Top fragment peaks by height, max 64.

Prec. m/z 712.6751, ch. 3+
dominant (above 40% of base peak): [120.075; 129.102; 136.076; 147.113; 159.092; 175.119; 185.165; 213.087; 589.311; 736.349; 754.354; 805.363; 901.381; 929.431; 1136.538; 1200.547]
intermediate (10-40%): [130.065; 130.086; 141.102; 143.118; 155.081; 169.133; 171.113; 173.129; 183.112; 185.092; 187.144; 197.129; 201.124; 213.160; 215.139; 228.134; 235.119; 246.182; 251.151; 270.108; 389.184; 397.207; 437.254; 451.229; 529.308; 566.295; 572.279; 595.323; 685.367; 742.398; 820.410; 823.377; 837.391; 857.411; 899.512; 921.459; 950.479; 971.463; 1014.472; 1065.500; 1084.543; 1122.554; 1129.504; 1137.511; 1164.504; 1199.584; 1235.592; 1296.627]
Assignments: 175.119 [y1 +R], 437.254 [y3 +YV], 566.295 [y4 +E], 754.354 [y6 +GM], 901.381 [y7 +M(ox)], 1014.472 [y8 +L], 1129.504 [y9 +D], 1200.547 [y10 +A], 235.119 [b2 +HP], 589.311 [b6], 736.349 [b7 +M(ox)], 823.377 [b8 +S], 1235.592 [b12], 837.391 [y7-CH4SO], 950.479 [y8-CH4SO], 1065.500 [y9-CH4SO], 1136.538 [y10-CH4SO], 805.363 [b8-H2O], 136.076 [Y immonium]
Putative peptide: HPSGPLM(ox)SIADLM(ox)GMEYVR
Est. probability: 98%
Lower-ranked matches: n/a
PTMs: oxidation on M7 and oxidation on M13
Chemical formula: C91H146N24O29S3
Theoretical neutral mass: 2134.9850 Da
Precursor error: +8.7 ppm
Cleavages seen: 12 of 18
Source protein: Ammonia monooxygenase (MELA_02442, A0A564ZNC4)
Measured neutral mass: 2135.003 Da

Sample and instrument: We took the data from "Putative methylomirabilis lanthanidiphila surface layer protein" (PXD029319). Origin (species): Candidatus Methylomirabilis lanthanidiphila. Sample conditions: material: enriched S-layer patches from bioreactor enrichment culture; medium: nitrite mineral medium with methane; extract: S-layer enrichment (SDS boiling, ultracentrifugation). The proteins had been digested by trypsin. Data were collected on Q Exactive.